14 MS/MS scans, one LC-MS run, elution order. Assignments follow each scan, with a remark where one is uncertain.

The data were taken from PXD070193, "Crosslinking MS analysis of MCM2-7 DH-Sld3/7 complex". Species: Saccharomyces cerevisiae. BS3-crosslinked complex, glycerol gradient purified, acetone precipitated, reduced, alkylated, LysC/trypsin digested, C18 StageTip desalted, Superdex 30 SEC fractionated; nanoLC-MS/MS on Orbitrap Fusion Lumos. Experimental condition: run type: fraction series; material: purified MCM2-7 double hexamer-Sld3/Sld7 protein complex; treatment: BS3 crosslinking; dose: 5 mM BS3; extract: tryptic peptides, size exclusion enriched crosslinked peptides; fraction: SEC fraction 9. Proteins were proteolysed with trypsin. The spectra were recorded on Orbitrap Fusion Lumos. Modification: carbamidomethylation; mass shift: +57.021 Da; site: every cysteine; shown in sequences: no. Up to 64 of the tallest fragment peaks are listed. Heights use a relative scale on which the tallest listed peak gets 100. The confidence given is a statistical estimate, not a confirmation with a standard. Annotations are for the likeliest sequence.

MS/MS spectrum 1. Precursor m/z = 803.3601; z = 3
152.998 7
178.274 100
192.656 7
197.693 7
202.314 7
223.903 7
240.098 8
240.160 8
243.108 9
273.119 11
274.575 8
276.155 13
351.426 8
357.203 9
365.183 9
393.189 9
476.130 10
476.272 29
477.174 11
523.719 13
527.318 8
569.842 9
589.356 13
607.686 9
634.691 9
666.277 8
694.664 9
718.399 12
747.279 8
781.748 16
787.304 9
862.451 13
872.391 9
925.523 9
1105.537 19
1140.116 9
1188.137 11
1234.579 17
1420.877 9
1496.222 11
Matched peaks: 276.155 y2 +EK; 476.272 y4 +SI; 589.356 y5 +I; 718.399 y6 +E; 862.451 y8 +GS; 1105.537 y10 +EN; 1234.579 y11 +E; 273.119 b3 +TGN; 787.304 b8-17; 243.108 int GNA
Suggested sequence: TGNANAM(+15.99)QNQQEENGSEISIEK
How sure: good
Competing matches: n/a
Mods: oxidation on M7
Calculated monoisotopic mass: 2407.0558 Da
Precursor mass error: +1.1 ppm
Bonds covered: 8 of 21
Source protein: Minichromosome maintenance protein 5 (MCM5, P29496)
Organism: Saccharomyces cerevisiae
Observed mass: 2407.058 Da
Peptide ends: one end was not made by the enzyme

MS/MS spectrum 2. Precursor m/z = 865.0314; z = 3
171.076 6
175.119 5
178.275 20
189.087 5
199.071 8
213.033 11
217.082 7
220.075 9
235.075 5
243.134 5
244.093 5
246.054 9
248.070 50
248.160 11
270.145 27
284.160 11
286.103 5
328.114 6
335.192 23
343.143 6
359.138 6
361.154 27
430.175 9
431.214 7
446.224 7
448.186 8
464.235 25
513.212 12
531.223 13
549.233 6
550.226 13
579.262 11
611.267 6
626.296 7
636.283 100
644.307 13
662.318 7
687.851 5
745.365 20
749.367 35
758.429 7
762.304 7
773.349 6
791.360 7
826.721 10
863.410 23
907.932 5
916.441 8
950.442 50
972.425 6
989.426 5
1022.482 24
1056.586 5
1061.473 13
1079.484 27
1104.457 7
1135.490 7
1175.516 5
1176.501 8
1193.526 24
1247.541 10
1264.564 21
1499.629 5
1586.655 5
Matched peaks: no ion series assigned
Suggested sequence: no reliable match
Observed mass: 2592.072 Da

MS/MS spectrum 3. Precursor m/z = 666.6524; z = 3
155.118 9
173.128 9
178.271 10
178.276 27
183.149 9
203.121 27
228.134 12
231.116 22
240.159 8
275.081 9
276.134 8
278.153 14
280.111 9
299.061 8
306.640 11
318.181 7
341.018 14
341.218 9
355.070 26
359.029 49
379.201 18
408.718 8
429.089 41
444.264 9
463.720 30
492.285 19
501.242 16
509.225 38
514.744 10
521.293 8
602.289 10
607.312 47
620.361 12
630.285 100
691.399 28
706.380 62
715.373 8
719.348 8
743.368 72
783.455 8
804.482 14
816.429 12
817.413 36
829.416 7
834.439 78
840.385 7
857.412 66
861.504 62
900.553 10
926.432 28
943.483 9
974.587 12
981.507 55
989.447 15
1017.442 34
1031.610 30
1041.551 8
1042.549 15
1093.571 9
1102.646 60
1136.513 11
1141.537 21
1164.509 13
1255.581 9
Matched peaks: 278.153 y2 +MK; 379.201 y3 +T; 492.285 y4 +L; 607.312 y5 +D; 706.380 y6 +V; 834.439 y7 +Q; 981.507 y8 +F; 1141.537 y9 +C; 1255.581 y10 +N; 501.242 b4; 630.285 b5 +E; 743.368 b6 +L; 857.412 b7 +N; 1017.442 b8 +C; 509.225 b8(2+); 1164.509 b9 +F; 816.429 y7-18; 817.413 y7-17; 408.718 y7-18(2+); 306.640 b5-18(2+); 840.385 b7-17; 602.289 a5; 715.373 a6; 829.416 a7; 989.447 a8; 1136.513 a9; 228.134 int LN; 275.081 int NC; 276.134 int FQ
Suggested sequence: RENTELNCFQVDLTMK
How sure: firm
Competing matches: n/a
Mods: only the fixed ones
Calculated monoisotopic mass: 1996.9346 Da
Precursor mass error: +0.4 ppm
Bonds covered: 11 of 15
Source protein: Mitochondrial morphogenesis protein SLD7 (SLD7, Q08457)
Organism: Saccharomyces cerevisiae
Observed mass: 1996.935 Da
Peptide ends: one end was not made by the enzyme

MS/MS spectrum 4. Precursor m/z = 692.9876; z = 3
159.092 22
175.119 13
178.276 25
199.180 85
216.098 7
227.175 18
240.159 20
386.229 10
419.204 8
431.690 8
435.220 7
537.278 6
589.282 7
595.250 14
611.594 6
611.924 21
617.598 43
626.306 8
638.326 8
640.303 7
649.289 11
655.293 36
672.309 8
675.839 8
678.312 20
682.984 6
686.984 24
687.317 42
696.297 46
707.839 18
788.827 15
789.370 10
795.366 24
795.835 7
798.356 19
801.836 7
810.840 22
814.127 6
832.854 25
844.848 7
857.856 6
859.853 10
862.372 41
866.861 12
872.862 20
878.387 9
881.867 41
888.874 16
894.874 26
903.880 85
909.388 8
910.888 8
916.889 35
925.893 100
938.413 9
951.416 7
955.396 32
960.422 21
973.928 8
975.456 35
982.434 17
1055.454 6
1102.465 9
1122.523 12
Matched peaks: 175.119 y1 +R; 537.278 y4 +TNF; 638.326 y5 +T; 798.356 y6 +C; 832.854 y14(2+); 925.893 y15(2+) +W; 617.598 y15(3+); 982.434 y16(2+) +I; 655.293 y16(3+); 227.175 b2 +II; 419.204 y3-17; 795.835 y13-17(2+); 916.889 y15-18(2+); 973.928 y16-17(2+); 199.180 a2; 686.984 precursor-18(3+); 687.317 precursor-17(3+); 159.092 imm W
Suggested sequence: IIWGTNVSIQECTTNFR, carrying a calcium ion in place of two protons (+37.947 Da) at an undetermined site
How sure: tentative
Competing matches: n/a
Observed mass: 2075.941 Da

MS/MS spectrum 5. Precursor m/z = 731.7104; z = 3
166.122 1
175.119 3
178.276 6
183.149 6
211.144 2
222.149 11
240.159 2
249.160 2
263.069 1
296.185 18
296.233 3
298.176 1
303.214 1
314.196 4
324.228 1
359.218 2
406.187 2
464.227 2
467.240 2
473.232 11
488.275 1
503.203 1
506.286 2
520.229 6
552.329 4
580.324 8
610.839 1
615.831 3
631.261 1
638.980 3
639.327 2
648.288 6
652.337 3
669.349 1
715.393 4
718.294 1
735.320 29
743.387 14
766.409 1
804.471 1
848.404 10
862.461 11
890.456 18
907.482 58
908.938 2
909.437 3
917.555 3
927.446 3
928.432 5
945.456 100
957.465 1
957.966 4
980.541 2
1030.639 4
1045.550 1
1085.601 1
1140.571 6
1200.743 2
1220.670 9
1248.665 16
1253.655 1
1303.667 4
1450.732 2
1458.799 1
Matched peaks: no ion series assigned
Suggested sequence: unassigned
Observed mass: 2192.109 Da

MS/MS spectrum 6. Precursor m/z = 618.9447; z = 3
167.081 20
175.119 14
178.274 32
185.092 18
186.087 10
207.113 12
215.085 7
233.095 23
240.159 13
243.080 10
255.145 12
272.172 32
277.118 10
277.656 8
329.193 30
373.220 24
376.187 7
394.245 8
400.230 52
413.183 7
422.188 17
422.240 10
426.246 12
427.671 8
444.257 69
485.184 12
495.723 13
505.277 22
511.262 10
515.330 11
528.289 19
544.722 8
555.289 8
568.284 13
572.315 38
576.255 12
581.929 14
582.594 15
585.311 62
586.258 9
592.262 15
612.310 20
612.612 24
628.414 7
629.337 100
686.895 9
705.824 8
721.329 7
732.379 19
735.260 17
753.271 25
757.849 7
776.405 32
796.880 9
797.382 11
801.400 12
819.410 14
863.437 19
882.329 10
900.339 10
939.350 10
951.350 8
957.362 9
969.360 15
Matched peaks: 175.119 y1 +R; 272.172 y2 +P; 373.220 y3 +T; 444.257 y4 +A; 572.315 y5 +Q; 629.337 y6 +G; 776.405 y7 +F; 863.437 y8 +S; 255.145 y2-17; 426.246 y4-18; 555.289 y5-17; 277.656 y5-18(2+); 612.310 y6-17; 592.262 b10-98(2+)
Suggested sequence: REM(+15.99)DS(+79.97)KFSFGQATPR at M+2
How sure: good
Competing matches: n/a
Mods: oxidation on M3 and phosphorylation on S5
Calculated monoisotopic mass: 1851.7975 Da
Bonds covered: 8 of 14
Source protein: DNA replication licensing factor MCM7 (MCM7, P38132)
Organism: Saccharomyces cerevisiae
Observed mass: 1853.812 Da (M+2 peak)

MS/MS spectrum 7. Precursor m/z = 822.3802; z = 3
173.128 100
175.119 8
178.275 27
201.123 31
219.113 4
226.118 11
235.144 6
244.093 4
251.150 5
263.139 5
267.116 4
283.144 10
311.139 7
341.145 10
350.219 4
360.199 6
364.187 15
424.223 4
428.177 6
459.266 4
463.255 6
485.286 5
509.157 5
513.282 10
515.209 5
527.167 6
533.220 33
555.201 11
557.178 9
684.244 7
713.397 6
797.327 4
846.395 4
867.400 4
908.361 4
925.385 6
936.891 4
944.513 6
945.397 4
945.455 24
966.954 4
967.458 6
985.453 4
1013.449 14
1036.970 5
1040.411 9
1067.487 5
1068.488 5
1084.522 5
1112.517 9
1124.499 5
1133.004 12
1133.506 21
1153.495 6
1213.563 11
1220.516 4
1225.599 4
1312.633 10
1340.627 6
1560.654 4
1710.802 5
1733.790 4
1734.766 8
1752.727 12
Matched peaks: 533.220 y5; 684.244 y6 +E(+21.98); 797.327 y7 +L; 925.385 y8 +Q; 1040.411 y9 +D; 1153.495 y10 +L; 1752.727 y15; 945.397 y16(2+) +H; 1133.004 y19(2+) +YVI; 201.123 b2 +TV; 364.187 b3 +Y; 463.255 b4 +V; 713.397 b6 +IH; 1084.522 b9 +PNC; 1213.563 b10 +E; 1312.633 b11 +V; 966.954 b16(2+); 515.209 y5-18; 908.361 y8-17; 936.891 y16-17(2+); 1124.499 y19-17(2+); 1067.487 b9-17; 173.128 a2; 226.118 int PQ; 235.144 int VY-28; 244.093 int DQ; 251.150 int IH; 263.139 int VY; 341.145 int PQD; 350.219 int VIH; 428.177 int PQDS; 513.282 int YVIH; 967.458 b16(2+) 13C; 1068.488 b9-17 13C; 1133.506 y19(2+) 13C
Suggested sequence: TVYVIHPNCEVLDQLEPQDSS and a sodium ion in place of a proton (+21.982 Da), position not fixed by the fragments
How sure: good
Competing matches: n/a
Source protein: DNA replication licensing factor MCM6 (MCM6, P53091)
Organism: Saccharomyces cerevisiae
Observed mass: 2464.119 Da

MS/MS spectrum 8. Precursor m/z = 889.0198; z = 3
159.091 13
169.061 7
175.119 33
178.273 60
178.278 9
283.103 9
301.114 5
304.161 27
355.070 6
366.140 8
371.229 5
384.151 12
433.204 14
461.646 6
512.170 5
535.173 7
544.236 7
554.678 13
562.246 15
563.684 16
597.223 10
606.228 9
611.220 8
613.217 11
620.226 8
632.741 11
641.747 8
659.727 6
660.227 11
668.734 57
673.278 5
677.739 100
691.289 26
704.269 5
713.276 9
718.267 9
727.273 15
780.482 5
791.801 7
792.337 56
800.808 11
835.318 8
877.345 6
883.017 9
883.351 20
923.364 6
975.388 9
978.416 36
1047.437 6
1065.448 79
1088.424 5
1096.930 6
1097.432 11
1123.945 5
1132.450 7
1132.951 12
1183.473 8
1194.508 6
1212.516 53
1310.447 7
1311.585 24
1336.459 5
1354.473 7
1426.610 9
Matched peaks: 175.119 y1 +R; 304.161 y2 +E; 433.204 y3 +E; 562.246 y4 +E; 691.289 y5 +E; 792.337 y6 +T; 978.416 y7 +W; 1065.448 y8 +S; 1212.516 y9 +F; 1311.585 y10 +V; 1426.610 y11 +D; 975.388 y16(2+); 1096.930 y18(2+) +NE; 1132.450 y19(2+) +A; 301.114 b3 +EGN; 1354.473 b13; 544.236 y4-18; 673.278 y5-18; 1047.437 y8-18; 1194.508 y9-18; 1088.424 y18-17(2+); 1123.945 y19-17(2+); 169.061 b2-18; 283.103 b3-18; 384.151 b4-18; 1336.459 b13-18; 883.017 precursor-18(3+); 883.351 precursor-17(3+); 159.091 imm W; 1097.432 y18(2+) 13C; 1132.951 y19(2+) 13C
Suggested sequence: EGNTANEGEEGLDVFSWTEEEER + a calcium ion in place of two protons (+37.947 Da) (site open)
How sure: good
Competing matches: n/a
Source protein: DNA replication licensing factor MCM2 (MCM2, P29469)
Organism: Saccharomyces cerevisiae
Observed mass: 2664.038 Da

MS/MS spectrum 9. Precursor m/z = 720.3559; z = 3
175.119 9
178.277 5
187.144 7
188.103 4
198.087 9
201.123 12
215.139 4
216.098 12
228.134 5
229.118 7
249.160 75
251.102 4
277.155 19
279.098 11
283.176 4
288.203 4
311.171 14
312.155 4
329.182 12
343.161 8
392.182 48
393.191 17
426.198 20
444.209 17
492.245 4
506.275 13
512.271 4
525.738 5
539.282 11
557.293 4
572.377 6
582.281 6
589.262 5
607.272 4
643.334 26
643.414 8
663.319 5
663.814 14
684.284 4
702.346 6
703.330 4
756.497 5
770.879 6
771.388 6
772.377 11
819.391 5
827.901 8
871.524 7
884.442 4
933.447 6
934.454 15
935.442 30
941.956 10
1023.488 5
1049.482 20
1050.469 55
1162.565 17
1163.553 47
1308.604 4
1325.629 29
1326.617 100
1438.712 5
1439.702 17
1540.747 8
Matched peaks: 175.119 y1 +R; 393.191 y3 +SM; 506.275 y4 +L; 643.334 y5 +H; 772.377 y6 +Q(+0.98); 935.442 y7 +Y; 1050.469 y8 +D; 525.738 y8(2+); 1163.553 y9 +I; 582.281 y9(2+); 1326.617 y10 +Y; 663.814 y10(2+); 1439.702 y11 +I; 1540.747 y12 +T; 770.879 y12(2+); 827.901 y13(2+) +N; 884.442 y14(2+) +L; 941.956 y15(2+) +D; 1023.488 y16(2+) +Y; 277.155 b2 +IY; 392.182 b3 +D; 1308.604 y10-18; 819.391 y13-17(2+); 933.447 y15-17(2+); 702.346 b6-18; 703.330 b6-17; 249.160 a2; 187.144 int TI-28; 188.103 int NT-28; 198.087 int NT-18; 201.123 int LS; 215.139 int TI; 216.098 int NT; 228.134 int LN; 229.118 int DL; 251.102 int YD-28; 279.098 int YD; 311.171 int LNT-18; 329.182 int LNT; 343.161 int DLN; 444.209 int DLNT; 492.245 int NTIY; 771.388 y12(2+) 13C
Suggested sequence: IYDLNTIYIDYQ(+0.98)HLSMR
How sure: firm
Competing matches: n/a
Mods: deamidation on Q12
Calculated monoisotopic mass: 2158.0405 Da
Precursor mass error: +2.5 ppm
Bonds covered: 15 of 16
Source protein: DNA replication licensing factor MCM6 (MCM6, P53091)
Organism: Saccharomyces cerevisiae
Observed mass: 2158.046 Da

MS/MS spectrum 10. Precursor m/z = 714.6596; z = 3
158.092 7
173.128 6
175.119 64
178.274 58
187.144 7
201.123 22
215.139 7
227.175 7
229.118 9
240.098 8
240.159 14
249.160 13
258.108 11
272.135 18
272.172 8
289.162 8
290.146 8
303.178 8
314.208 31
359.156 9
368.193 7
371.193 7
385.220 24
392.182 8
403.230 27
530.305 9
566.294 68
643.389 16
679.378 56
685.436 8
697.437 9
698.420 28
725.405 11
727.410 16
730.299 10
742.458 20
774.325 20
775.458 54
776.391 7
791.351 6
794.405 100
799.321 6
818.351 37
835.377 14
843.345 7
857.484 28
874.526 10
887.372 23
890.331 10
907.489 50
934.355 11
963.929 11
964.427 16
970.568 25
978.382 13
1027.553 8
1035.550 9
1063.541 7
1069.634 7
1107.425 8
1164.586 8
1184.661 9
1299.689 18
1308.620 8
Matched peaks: 175.119 y1 +R; 290.146 y2 +D; 403.230 y3 +L; 566.294 y4 +Y; 679.378 y5 +L; 794.405 y6 +D; 907.489 y7 +L; 1035.550 y8 +Q; 1164.586 y9 +E; 964.427 y15(2+); 215.139 b2 +IT; 818.351 b7; 978.382 b8 +C; 1107.425 b9 +E; 158.092 y1-17; 272.135 y2-18; 385.220 y3-18; 776.391 y6-18; 187.144 a2; 173.128 int SL-28; 201.123 int SL; 229.118 int LD; 240.098 int EQ-18; 258.108 int EQ; 371.193 int EQL; 392.182 int DLY
Suggested sequence: ITTSLDYCEQLDLYLDR and an aluminium ion in place of three protons (+23.958 Da), position not fixed by the fragments
How sure: good
Competing matches: n/a
Source protein: DNA replication regulator SLD3 (SLD3, P53135)
Organism: Saccharomyces cerevisiae
Observed mass: 2140.957 Da

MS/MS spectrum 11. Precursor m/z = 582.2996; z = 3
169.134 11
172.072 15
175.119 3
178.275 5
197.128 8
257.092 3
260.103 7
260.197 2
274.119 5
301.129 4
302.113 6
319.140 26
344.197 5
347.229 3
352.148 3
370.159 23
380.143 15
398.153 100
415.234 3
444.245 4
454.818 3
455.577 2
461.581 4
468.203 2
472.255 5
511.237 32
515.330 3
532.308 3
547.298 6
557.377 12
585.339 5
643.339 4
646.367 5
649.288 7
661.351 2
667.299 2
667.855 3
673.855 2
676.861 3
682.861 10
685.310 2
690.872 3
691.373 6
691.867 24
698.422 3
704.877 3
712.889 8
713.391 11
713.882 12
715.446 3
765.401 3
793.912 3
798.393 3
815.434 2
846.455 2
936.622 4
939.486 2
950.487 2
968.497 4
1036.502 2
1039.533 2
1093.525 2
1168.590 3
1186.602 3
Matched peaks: 260.197 y2 +IK; 347.229 y3 +S; 532.308 y5 +AN; 685.310 y6 +E(+23.96); 798.393 y7 +I; 713.882 y13(2+); 172.072 b2 +NG; 319.140 b3 +F; 444.245 y4-17; 667.299 y6-18; 704.877 y13-18(2+); 301.129 b3-18; 302.113 b3-17
Suggested sequence: NGFPVFATIIEANSIK, carrying an aluminium ion in place of three protons (+23.958 Da) at an undetermined site
How sure: tentative
Competing matches: n/a
Observed mass: 1743.877 Da

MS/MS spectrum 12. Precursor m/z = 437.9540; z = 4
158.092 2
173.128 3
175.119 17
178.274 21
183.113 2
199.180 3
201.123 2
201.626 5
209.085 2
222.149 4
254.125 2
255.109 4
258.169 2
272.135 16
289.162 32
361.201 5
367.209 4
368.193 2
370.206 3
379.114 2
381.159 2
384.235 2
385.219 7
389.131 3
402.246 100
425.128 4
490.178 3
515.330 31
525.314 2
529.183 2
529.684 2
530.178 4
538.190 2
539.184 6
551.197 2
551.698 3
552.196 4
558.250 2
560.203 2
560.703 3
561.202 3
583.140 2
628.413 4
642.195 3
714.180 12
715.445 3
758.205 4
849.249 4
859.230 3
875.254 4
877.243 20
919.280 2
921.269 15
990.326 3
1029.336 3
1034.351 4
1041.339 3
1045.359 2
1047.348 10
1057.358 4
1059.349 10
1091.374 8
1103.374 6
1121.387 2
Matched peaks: 175.119 y1 +R; 289.162 y2 +N; 402.246 y3 +L; 201.626 y3(2+); 515.330 y4 +I; 258.169 y4(2+); 628.413 y5 +L; 715.445 y6 +S; 389.131 b3 +MPC; 490.178 b4 +T; 758.205 b6 +E(+23.96)D; 921.269 b7 +Y; 1034.351 b8 +L; 1121.387 b9 +S; 158.092 y1-17; 272.135 y2-17; 384.235 y3-18; 385.219 y3-17; 1103.374 b9-18; 173.128 int LS-28; 183.113 int LS-18; 201.123 int LS
Suggested sequence: MPCTEDYLSLILNR and an aluminium ion in place of three protons (+23.958 Da), position not fixed by the fragments
How sure: good
Competing matches: n/a
Source protein: Albumin (ALB, P02769)
Organism: Bos taurus
Observed mass: 1747.787 Da

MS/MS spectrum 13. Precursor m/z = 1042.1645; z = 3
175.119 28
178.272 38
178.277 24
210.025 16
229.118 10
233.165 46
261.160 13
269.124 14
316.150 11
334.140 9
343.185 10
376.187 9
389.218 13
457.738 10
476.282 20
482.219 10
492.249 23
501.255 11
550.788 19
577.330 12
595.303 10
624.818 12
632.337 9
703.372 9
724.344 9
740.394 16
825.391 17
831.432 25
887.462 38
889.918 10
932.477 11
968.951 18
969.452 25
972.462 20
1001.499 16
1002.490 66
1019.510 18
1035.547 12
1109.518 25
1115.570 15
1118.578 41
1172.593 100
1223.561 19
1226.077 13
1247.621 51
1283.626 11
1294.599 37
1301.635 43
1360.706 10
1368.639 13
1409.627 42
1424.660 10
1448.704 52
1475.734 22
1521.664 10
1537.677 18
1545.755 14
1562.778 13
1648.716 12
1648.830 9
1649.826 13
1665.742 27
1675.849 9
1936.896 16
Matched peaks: 175.119 y1 +R; 482.219 y3 +FC; 595.303 y4 +L; 724.344 y5 +E; 825.391 y6 +T; 972.462 y7 +F; 1109.518 y8 +H; 1223.561 y9 +N; 1294.599 y10 +A; 1409.627 y11 +N(+0.98); 1537.677 y12 +Q; 1665.742 y13 +Q; 889.918 y14(2+) +I; 1936.896 y16 +SA; 968.951 y16(2+); 1368.639 y24(2+); 261.160 b2 +FL; 389.218 b3 +Q; 1648.716 y13-17; 233.165 a2; 969.452 y16(2+) 13C
Suggested sequence: FLQGTQADDLVSAIQQN(+0.98)ANHFTELFCR
How sure: firm
Competing matches: n/a
Mods: deamidation on N17
Calculated monoisotopic mass: 3123.4720 Da
Precursor mass error: -0.1 ppm
Bonds covered: 16 of 26
Source protein: DNA replication licensing factor MCM7 (MCM7, P38132)
Organism: Saccharomyces cerevisiae
Observed mass: 3123.472 Da

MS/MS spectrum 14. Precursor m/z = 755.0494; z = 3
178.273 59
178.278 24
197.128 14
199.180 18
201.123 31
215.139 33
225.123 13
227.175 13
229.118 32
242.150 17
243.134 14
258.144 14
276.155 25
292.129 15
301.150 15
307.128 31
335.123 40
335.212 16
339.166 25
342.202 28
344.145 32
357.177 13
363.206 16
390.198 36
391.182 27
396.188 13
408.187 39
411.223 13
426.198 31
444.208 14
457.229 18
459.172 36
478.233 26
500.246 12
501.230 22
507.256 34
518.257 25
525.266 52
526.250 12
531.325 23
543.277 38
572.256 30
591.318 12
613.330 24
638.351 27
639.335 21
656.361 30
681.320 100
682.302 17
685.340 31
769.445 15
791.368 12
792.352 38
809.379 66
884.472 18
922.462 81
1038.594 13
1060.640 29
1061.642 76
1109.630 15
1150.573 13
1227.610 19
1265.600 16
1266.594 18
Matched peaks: 276.155 y2 +EK; 390.198 y3 +N; 518.257 y4 +Q; 681.320 y5 +Y; 809.379 y6 +Q; 922.462 y7 +L; 1150.573 y9 +DI; 1265.600 y10 +D; 243.134 b2 +EL; 357.177 b3 +N; 444.208 b4 +S; 543.277 b5 +V; 656.361 b6 +I; 769.445 b7 +I; 884.472 b8 +D; 1227.610 b11 +LDD; 258.144 y2-18; 500.246 y4-18; 501.230 y4-17; 791.368 y6-18; 792.352 y6-17; 396.188 y6-18(2+); 225.123 b2-18; 339.166 b3-18; 426.198 b4-18; 525.266 b5-18; 526.250 b5-17; 638.351 b6-18; 639.335 b6-17; 215.139 a2; 199.180 int II-28; 201.123 int ID-28; 227.175 int II; 229.118 int ID; 242.150 int LQ; 292.129 int QY; 301.150 int NSV; 342.202 int IID; 344.145 int DLD; 457.229 int IDLD; 459.172 int DLDD; 1266.594 y10 13C
Suggested sequence: ELNSVIIDLDDILQYQNEK at M+1
How sure: tentative
Competing matches: n/a
Observed mass: 2262.126 Da (M+1 peak)